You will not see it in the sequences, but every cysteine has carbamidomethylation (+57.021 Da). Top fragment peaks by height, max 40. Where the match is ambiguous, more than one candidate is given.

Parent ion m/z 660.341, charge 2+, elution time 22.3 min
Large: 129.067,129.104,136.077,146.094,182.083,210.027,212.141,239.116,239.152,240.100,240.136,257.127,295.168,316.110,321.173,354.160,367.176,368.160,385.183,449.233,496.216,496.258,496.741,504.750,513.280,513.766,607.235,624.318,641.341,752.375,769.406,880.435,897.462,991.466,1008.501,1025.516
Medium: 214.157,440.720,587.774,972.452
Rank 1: KQQQQQQQLY
Conf.: 0.99
Formula: C56H90N18O19
Share of listed intensity explained: 56%
Neutral mass: 1318.667 Da
Termini: one end was not made by the enzyme
Residues whose order the peaks leave open: K1-Q4
Marked peaks: y1+ at 182.083, y2+ at 295.168, b4+ at 513.280, b5+ at 641.341, b5++ at 321.173, b6+ at 769.406, b7+ at 897.462, b7++ at 449.233, b8+ at 1025.516, b2-H2O+ at 239.152, b2-NH3+ at 240.136, b4-NH3+ at 496.258, b5-NH3+ at 624.318, b6-NH3+ at 752.375, b7-NH3+ at 880.435, b7-NH3++ at 440.720, b8-NH3+ at 1008.501, b8-NH3++ at 504.750, QQ internal at 257.127, QQQ internal at 385.183, immonium Y at 136.077

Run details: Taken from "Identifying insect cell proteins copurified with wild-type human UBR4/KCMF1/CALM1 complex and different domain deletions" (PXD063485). Organism(s): Trichoplusia ni. Recorded for this sample: strain: High Five cells; material: purified recombinant human UBR4/KCMF1/CALM1 complex with copurified insect proteins; extract: HisTrap affinity and size-exclusion purification. Digested with trypsin. The mass spectrometer used was Orbitrap Exploris 480, with HCD as the fragmentation method.